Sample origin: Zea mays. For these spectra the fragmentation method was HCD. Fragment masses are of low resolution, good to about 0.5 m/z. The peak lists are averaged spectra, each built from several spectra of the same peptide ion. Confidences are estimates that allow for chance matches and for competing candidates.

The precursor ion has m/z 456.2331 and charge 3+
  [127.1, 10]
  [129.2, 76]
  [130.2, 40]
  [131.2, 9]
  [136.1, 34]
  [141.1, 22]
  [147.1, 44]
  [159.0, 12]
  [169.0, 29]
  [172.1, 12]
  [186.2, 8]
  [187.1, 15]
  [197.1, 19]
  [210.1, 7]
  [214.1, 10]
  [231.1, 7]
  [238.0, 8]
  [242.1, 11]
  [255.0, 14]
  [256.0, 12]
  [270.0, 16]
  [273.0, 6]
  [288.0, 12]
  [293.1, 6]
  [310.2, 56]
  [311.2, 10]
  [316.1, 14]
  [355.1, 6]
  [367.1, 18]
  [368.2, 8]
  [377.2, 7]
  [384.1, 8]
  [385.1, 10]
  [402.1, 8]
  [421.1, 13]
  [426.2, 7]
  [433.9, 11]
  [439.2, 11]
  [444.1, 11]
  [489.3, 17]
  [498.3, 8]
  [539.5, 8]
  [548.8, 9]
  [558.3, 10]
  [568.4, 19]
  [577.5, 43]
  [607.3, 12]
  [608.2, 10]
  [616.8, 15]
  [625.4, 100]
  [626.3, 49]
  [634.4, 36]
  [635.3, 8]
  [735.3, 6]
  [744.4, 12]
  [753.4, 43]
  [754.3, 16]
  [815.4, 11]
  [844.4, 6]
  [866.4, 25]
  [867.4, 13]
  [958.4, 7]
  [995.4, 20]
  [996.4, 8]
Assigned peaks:
ion	m/z
y1	147.1
y2	310.2
y3	439.2
y5	625.4
y6	753.4
y6++	377.2
y7	866.4
y7++	433.9
y8	995.4
y8++	498.3
y9++	548.8
y10++	577.5
y11++	634.4
b2	214.1
y1-H2O	129.2
y2-NH3	293.1
y5-H2O	607.3
y6-H2O	735.3
b4-NH3	355.1
a2	186.2
y4 or y10-H2O++	568.4
Imm-Y	136.1
y5 isotope	626.3
y6 isotope	754.3
y7 isotope	867.4
y8 isotope	996.4
Possible identities:
1. VNGTELKGEEYK, probability 0.99
PTMs: none; Monoisotopic mass: 1365.6776 Da; Matched intensity: 59%; Cleavages seen: 10 of 11; Order not shown by the fragments: G8-E9